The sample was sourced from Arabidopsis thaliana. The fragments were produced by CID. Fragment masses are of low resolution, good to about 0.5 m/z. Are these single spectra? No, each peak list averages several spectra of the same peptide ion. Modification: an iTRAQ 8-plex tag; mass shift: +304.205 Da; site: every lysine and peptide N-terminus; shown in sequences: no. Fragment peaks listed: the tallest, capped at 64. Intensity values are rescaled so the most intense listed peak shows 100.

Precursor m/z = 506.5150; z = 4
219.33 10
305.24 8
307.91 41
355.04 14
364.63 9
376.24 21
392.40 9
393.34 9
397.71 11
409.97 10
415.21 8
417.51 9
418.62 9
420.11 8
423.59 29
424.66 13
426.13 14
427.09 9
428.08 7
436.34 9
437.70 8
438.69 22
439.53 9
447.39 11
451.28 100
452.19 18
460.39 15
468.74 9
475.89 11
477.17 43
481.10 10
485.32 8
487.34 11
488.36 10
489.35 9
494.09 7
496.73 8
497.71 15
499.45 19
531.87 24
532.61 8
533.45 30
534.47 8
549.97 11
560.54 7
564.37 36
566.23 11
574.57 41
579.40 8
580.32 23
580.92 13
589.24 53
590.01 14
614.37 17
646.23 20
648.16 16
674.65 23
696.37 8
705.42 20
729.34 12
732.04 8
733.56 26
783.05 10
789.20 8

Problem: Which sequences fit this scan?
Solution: AANDGIDWFDYK
How sure: 99%
Not ruled out: none close

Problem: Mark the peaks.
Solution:
451.28 y(1)
614.37 y(2)
307.91 y(2)(2+)
729.34 y(3)
589.24 y(6)(2+)
674.65 y(8)(2+)
732.04 y(9)(2+)
789.20 y(10)(2+)
376.24 b(1)
447.39 b(2)
574.57 b(8)(2+)
533.45 a(3)
705.42 b(10)(2+) or a(5)
452.19 y(1) 13C

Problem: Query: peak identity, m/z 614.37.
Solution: mz=614.37; ion=y(2); description=the last 2 residues (YK), charge 1+

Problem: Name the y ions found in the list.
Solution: y1, y2, y3, y6, y8, y9 and y10.

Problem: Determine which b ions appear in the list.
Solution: b1, b2 and b8.

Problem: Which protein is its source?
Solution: Ferredoxin--NADP reductase, leaf isozyme 2, chloroplastic (LFNR2, Q8W493), residues 344 to 355.